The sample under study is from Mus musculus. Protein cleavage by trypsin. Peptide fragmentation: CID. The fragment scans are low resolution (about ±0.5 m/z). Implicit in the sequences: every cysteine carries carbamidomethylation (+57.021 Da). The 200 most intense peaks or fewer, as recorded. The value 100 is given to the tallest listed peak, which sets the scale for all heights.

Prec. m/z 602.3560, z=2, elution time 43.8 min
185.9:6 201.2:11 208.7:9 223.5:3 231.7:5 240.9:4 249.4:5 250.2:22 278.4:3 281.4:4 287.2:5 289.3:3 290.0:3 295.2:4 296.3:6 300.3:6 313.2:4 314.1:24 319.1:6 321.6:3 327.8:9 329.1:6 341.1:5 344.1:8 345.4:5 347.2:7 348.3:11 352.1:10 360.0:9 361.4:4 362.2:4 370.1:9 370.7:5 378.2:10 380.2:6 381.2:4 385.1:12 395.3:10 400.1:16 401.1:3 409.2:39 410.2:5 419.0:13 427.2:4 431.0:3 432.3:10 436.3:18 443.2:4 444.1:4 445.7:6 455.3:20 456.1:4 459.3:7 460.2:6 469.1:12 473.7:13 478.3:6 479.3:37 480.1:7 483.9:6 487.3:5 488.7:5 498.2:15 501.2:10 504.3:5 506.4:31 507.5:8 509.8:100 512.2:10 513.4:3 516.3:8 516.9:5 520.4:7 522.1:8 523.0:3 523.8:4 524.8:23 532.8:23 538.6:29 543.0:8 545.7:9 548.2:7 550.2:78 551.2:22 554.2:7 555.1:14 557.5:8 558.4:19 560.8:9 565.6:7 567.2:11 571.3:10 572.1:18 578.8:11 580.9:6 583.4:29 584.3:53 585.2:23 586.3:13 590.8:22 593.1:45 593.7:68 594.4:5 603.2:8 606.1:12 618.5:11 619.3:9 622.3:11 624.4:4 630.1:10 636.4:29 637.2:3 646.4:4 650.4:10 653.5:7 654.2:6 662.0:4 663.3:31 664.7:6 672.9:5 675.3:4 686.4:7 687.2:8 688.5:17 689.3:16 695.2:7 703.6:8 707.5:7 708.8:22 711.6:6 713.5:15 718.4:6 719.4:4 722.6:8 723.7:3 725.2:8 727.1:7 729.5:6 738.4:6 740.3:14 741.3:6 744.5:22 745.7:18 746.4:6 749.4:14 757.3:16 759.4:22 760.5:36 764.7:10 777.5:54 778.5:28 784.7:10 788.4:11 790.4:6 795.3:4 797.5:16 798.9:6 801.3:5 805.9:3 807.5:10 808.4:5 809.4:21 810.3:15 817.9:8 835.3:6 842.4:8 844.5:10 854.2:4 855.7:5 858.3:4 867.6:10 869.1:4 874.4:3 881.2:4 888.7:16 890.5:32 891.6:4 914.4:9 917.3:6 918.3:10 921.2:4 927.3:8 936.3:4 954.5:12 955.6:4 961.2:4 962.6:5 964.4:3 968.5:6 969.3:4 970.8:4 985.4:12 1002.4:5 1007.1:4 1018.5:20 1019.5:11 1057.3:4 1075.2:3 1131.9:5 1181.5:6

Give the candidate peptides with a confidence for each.
1. EAIINLATQPK(+6) - 0.99

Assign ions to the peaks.
- y2, 250.2
- y3, 378.2
- y4, 479.3
- y5, 550.2
- y6, 663.3
- y7, 777.5
- y8, 890.5
- b2, 201.2
- b3, 314.1
- b4, 427.2
- b9, 954.5
- b4-H2O, 409.2
- b6-H2O, 636.4
- b7-H2O, 707.5
- b8-NH3, 809.4
- precursor-H2O++, 593.7
- b4-H2O M+1, 410.2
- y5 M+1, 551.2
- y7 M+1, 778.5
- y8 M+1, 891.6
- b9 M+1, 955.6

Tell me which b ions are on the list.
b2, b3, b4 and b9.

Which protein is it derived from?
Integrin beta-4 (Itgb4, A2A863), residues 1313 to 1323.